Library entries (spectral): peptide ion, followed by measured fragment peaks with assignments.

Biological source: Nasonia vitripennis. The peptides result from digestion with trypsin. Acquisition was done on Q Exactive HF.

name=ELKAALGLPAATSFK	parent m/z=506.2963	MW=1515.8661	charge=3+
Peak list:
107.049, 2
110.071, 12
113.071, 6
120.081, 64 <Imm-F>
129.102, 79 <y1-H2O>
130.065, 10
130.086, 19 <y1-NH3>
136.075, 32
141.102, 23 <int PA-CO>
143.118, 8 <int LG-CO>
147.113, 34 <y1>
155.117, 3
157.097, 6
157.133, 3 <int AL-CO>
159.090, 11
161.075, 3
169.097, 19 <int PA>
171.114, 5 <int LG>
173.128, 7
175.087, 2
175.119, 13
183.150, 3
185.127, 2 <int AL>
185.165, 12
187.144, 7
191.116, 2
197.129, 6
199.180, 12
200.139, 6 <int KA>
201.123, 9
206.100, 2
210.026, 2
213.160, 3
215.139, 16 <a2>
216.134, 9
221.128, 3
225.123, 3 <b2-H2O>
227.175, 3
229.117, 3
233.164, 3
234.123, 9
234.145, 6
240.134, 13 <int PAA>
243.134, 9 <b2>
244.106, 2
244.165, 8
251.121, 3
261.162, 2
275.208, 2
276.168, 3 <y2-H2O>
288.203, 6
294.181, 6 <y2>
313.186, 6 <int AALG>
341.180, 2 <int PAAT>
354.637, 3
361.196, 100 <y7^2>
381.212, 7 <y3>
410.197, 3
418.995, 3
419.995, 12
422.274, 3
424.253, 3 <b4-H2O>
426.273, 3
428.212, 3 <int PAATS>
441.282, 23
442.279, 6
477.241, 3
482.262, 16 <y4>
491.281, 3
495.295, 3 <b5-H2O>
523.324, 3
552.313, 6
553.297, 32 <y5>
554.286, 2
554.377, 14
570.312, 2
581.370, 3
582.363, 3
594.359, 2
602.361, 3
624.334, 49 <y6>
635.336, 6
637.403, 3
638.386, 10
647.387, 3
665.400, 22 <b7-H2O>
666.392, 7
683.407, 30 <b7>
686.362, 2
694.444, 3
698.366, 3
702.906, 11
703.387, 11
719.450, 11
721.386, 91 <y7>
768.494, 2
778.480, 3 <b8-H2O>
796.502, 12
797.495, 3
832.530, 3
Probability: 0.95

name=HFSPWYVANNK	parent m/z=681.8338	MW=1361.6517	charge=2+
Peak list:
101.071, 6
102.055, 10
110.072, 100 <Imm-H>
115.087, 3
120.081, 14 <Imm-F>
129.102, 82 <y1-H2O>
130.065, 16
130.086, 18 <y1-NH3>
136.076, 38 <Imm-Y>
138.066, 4
143.118, 7
147.113, 31 <y1>
157.133, 8
159.092, 9 <Imm-W>
169.133, 10
171.112, 6
175.119, 19
185.129, 6
186.087, 4
189.087, 3
197.128, 8
200.102, 8
200.140, 7
201.123, 7
209.105, 14
212.101, 13
215.137, 3
217.081, 6
226.118, 7
229.118, 3
244.165, 8
245.075, 6
246.180, 7
247.106, 3
248.070, 3
248.160, 11
249.160, 7
251.150, 3
257.141, 26 <a2>
261.156, 6 <y2>
272.174, 3
285.134, 37 <b2>
298.097, 3
311.171, 3
322.188, 25
324.146, 14
334.175, 7 <int YVA>
338.181, 6
354.155, 3 <b3-H2O>
356.190, 3
365.229, 5
372.167, 9 <b3>
375.198, 6 <y3>
393.225, 9
404.249, 6
424.242, 7
444.284, 16
446.238, 11 <y4>
545.306, 3 <y5>
588.746, 14
589.255, 6
590.348, 36
625.862, 6
649.338, 8
664.343, 6
672.830, 6 <p-H2O^2>
673.338, 8
708.368, 3 <y6>
748.402, 8
774.463, 16
774.955, 17
786.503, 8
818.353, 3 <b6>
844.441, 3
847.475, 7
857.553, 3
865.330, 6
866.332, 9
877.513, 3
891.448, 7
894.425, 6
895.412, 13
897.978, 3
898.474, 6
909.450, 3
915.485, 7
916.481, 8
964.388, 3
965.392, 3
971.591, 16
991.509, 10 <y8>
992.494, 9
1007.506, 4
1042.626, 17
1061.509, 3 <y9-NH3>
1067.474, 3
1078.535, 18 <y9>
1079.519, 9
1100.610, 3
1225.608, 7 <y10>
Probability: 0.99

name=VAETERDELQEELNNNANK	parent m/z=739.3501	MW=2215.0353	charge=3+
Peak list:
169.097, 29
171.112, 89 <b2>
175.118, 61
197.126, 16
201.085, 20
201.122, 18
203.064, 19
204.133, 17
223.106, 21
226.118, 33
232.111, 44
244.163, 36
258.107, 18
260.105, 39
261.154, 36 <y2>
278.111, 23
312.177, 74
348.115, 42
366.125, 21
434.216, 40
446.233, 29 <y4>
516.281, 16
521.247, 86
527.270, 16
560.279, 36 <y5>
577.280, 21 <b10-H2O^2>
578.277, 23 <y10-H2O^2>
586.278, 20 <b10^2>
609.866, 24
634.334, 50
640.278, 29
650.796, 16 <b11^2>
657.295, 20 <y6-NH3>
674.320, 99 <y6>
676.332, 17
679.335, 22
703.328, 17
705.340, 21
711.342, 22
717.357, 22
722.347, 16
730.364, 28
771.364, 16
781.366, 41
782.357, 23
787.406, 79 <y7>
803.889, 40
816.366, 16
827.471, 35
831.382, 19
833.407, 30
834.416, 42
846.401, 20
853.436, 22
873.403, 24
878.445, 33
898.418, 19
900.407, 18
910.408, 38
911.397, 21
916.442, 75 <y8>
930.413, 89 <b8>
932.412, 16
944.421, 20
945.457, 15
946.487, 25
947.491, 42
950.445, 19 <y16-NH3^2>
956.475, 18
958.951, 27 <y16^2>
959.446, 38 <y16^2+i>
961.443, 36
964.974, 39
966.512, 18
1001.444, 23
1014.456, 23 <y17-H2O^2>
1014.949, 40 <y17-NH3^2>
1015.464, 35
1017.452, 50
1023.464, 67 <y17^2>
1025.438, 63
1043.497, 97 <b9>
1045.490, 93 <y9>
1048.484, 45
1049.472, 27
1058.990, 39 <y18^2>
1059.488, 56 <y18^2+i>
1060.537, 22
1072.473, 16
1090.633, 99
1092.593, 35
1112.466, 100
1114.456, 21
1130.527, 30
1156.512, 16 <y10-NH3>
1166.641, 20
1171.555, 47 <b10>
1249.591, 16
1300.580, 21 <b11>
1429.605, 17
Probability: 0.99